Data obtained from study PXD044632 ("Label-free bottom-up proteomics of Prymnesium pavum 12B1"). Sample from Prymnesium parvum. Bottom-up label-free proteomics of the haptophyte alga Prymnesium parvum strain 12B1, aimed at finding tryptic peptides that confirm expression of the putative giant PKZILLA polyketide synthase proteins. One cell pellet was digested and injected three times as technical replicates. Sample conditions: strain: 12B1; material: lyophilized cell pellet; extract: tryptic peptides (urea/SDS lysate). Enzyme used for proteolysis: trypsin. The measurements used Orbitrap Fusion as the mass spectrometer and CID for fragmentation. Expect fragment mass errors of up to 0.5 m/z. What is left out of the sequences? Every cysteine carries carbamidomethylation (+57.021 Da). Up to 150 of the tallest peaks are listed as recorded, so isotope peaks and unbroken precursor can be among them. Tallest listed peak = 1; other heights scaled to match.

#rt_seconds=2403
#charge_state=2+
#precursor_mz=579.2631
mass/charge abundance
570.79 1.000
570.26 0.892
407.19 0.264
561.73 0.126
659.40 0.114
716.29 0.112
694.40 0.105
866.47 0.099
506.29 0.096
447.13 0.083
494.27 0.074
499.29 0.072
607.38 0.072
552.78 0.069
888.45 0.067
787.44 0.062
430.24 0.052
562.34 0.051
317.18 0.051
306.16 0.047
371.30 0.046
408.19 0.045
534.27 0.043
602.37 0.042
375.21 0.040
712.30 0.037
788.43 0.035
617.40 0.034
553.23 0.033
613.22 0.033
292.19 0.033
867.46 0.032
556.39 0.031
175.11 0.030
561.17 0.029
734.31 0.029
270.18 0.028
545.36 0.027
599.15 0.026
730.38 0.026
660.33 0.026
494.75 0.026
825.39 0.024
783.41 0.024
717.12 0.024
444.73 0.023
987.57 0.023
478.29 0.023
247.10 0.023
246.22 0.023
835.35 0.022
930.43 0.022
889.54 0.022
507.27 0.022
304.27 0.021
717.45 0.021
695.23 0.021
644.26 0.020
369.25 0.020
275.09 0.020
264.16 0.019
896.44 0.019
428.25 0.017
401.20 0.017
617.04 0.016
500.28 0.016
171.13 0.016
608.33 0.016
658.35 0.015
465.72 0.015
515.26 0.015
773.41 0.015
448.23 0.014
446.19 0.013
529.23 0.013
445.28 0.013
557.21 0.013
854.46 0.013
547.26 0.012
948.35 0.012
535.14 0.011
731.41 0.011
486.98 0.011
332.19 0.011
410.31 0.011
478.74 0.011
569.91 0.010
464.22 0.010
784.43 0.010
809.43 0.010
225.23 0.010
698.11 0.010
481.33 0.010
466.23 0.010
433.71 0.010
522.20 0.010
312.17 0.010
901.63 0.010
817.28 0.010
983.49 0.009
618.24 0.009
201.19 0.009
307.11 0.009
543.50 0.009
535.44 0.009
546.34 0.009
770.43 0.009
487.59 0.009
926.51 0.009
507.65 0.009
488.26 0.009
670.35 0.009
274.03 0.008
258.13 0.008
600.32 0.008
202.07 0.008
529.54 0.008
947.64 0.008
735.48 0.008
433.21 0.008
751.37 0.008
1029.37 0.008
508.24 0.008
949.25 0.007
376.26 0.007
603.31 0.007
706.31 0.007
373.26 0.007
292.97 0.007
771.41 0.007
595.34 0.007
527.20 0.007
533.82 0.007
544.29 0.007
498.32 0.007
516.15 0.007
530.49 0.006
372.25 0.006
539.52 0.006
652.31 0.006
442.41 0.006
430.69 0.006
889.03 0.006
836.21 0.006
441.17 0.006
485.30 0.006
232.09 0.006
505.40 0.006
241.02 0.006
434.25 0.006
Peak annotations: 175.11 = y1 +R, 306.16 = y2 +M, 407.19 = y3 +T, 506.29 = y4 +V, 607.38 = y5 +T, 694.40 = y6 +S, 866.47 = y8 +GD, 292.19 = b2 +QY, 447.13 = b4-NH3, 534.27 = b5-NH3, 734.31 = b7-NH3, 835.35 = b8-NH3, 570.26 = p-H2O++, 408.19 = y3 13C, 448.23 = b4-NH3 13C, 507.27 = y4 13C, 535.14 = b5-NH3 13C, 608.33 = y5 13C, 695.23 = y6 13C, 735.48 = b7-NH3 13C, 836.21 = b8-NH3 13C, 867.46 = y8 13C
Proposed sequence: QYGDSTVTMR (0.99)
Calculated monoisotopic mass: 1156.5183 Da
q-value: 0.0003
From protein: inorganic diphosphatase (AB1Y20_020116, A0AB34JWA3)
Observed mass: 1156.512 Da